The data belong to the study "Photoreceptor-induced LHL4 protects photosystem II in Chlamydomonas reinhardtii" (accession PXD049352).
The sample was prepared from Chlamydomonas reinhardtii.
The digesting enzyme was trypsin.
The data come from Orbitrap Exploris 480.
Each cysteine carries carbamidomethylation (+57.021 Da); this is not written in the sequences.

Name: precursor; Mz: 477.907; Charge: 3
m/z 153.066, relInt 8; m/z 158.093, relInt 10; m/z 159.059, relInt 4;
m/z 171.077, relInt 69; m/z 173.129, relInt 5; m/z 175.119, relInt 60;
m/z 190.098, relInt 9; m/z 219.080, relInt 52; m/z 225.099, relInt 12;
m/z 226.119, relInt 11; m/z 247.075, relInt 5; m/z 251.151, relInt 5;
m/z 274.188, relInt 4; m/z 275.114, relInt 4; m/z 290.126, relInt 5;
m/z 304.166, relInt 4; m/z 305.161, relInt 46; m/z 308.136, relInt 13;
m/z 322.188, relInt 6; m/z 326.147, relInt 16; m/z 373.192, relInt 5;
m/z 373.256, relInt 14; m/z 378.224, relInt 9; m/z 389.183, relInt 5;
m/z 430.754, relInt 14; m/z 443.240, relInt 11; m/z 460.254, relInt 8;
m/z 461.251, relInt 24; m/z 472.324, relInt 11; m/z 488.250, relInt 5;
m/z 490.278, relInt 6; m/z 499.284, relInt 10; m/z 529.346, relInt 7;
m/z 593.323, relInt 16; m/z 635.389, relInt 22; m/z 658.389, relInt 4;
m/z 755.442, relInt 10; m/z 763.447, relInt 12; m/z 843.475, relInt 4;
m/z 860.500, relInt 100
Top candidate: DMTSHPQYVVVR
Reliability: confident
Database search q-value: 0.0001; Source protein: Coenzyme F420 hydrogenase (CHLRE_11g468700v5, A0A2K3D865); Species: Chlamydomonas reinhardtii; Neutral mass: 1430.699 Da; Order not fixed by the main ion series: D1-M2, T3-S4
Peaks accounted for: y1-17 = 158.093; y1 = 175.119; a2 = 219.080; internal-SH = 225.099; internal-PQ = 226.119; b2 = 247.075; y2 = 274.188; internal-TSH-18 = 308.136; internal-TSH = 326.147; y3 = 373.256; internal-PQY = 389.183; y7(2+) = 430.754; y4 = 472.324; internal-PQYV = 488.250; y8(2+) = 499.284; y10(2+) = 593.323; y5 = 635.389; y6 = 763.447; y7-17 = 843.475; y7 = 860.500